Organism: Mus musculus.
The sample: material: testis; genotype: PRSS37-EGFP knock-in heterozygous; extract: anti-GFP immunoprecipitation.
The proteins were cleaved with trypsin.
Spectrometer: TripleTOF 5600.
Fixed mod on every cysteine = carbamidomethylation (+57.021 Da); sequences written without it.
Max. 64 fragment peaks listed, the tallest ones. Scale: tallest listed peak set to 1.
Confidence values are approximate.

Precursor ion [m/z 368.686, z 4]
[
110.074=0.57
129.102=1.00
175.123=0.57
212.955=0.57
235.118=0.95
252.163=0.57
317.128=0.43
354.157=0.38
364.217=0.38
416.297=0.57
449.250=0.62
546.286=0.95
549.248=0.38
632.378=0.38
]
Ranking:
- KKCPSTHSEELR | about even, 60%
Measured neutral mass: 1470.715 Da
Peaks accounted for:
  110.07 imm(H)
  129.10 b2^2+
  546.29 y4